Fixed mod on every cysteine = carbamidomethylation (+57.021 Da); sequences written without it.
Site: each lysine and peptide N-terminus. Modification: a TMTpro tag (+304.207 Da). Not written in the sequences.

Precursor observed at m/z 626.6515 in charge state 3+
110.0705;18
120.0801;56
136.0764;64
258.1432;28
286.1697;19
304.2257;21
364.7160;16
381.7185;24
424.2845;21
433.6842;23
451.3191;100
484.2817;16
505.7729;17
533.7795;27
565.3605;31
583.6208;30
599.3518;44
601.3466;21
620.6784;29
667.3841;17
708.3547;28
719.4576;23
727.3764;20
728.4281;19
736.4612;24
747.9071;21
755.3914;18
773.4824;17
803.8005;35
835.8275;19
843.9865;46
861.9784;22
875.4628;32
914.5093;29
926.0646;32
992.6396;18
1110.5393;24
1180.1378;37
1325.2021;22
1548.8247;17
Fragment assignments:
ion	m/z
y1 +K	451.3191
y2 +N	565.3605
y3 +Y	728.4281
y3^2+	364.7160
b2 +FF	599.3518
b4 +EF	875.4628
a1	424.2845
imm(F)	120.0801
imm(Y)	136.0764
Sequences that fit:
1. FFEFCDYNK - firm, 99%
Calculated mass: 1876.9315 Da; Error: +0.6 ppm; Matched intensity: 34%; Bonds covered: 5 of 8; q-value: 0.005; Protein: Fascin (FSCN1, Q16658); Stretches of unproven order: F1-F2, E3-F4, C5-D6

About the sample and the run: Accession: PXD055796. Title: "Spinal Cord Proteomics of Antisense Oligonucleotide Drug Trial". The sample comes from Homo sapiens. Recorded for this sample: run type: fraction series; material: spinal cord tissue; extract: high-pH reversed-phase peptide fraction; fraction: 06. Cleaved with trypsin. Precursors were fragmented using HCD; instrument: Orbitrap Astral.